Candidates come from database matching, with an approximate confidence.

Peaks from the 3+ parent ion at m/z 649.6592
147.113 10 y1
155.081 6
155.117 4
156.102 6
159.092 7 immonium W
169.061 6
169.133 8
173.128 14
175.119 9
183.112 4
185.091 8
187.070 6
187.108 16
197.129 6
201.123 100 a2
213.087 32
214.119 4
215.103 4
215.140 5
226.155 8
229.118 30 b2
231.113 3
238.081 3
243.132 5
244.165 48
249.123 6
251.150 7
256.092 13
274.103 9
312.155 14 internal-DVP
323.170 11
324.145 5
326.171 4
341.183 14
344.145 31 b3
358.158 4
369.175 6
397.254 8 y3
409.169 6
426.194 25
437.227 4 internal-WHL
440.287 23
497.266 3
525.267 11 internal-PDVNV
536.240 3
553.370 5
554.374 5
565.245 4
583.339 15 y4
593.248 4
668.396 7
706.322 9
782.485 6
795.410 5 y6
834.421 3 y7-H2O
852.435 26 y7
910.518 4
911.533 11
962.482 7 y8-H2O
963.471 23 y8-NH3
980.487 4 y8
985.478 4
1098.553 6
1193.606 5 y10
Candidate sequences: {"DIDVPDVNVQGPDWHLK": "confident, 99%"}
Modified residues: none
Monoisotopic mass: 1945.9534 Da
Precursor error: +1.2 ppm
Bond coverage: 9 of 16
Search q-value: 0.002
From protein: Neuroblast differentiation-associated protein AHNAK (AHNAK, Q09666)
Organism: Homo sapiens
Termini: one end was not made by the enzyme
Order not fixed by the main ion series: D1-I2, V4-V7, N8-V9, P12-D13, H15-L16

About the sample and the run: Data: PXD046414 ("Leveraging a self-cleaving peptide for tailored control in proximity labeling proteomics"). Sampled organism(s): Homo sapiens. Conditions of this sample: material: cells; extract: streptavidin pull-down of biotinylated proteins. Digestion enzyme: trypsin. Spectrometer: Q Exactive HF. Charge deconvolution was applied to those fragments whose charge was readable.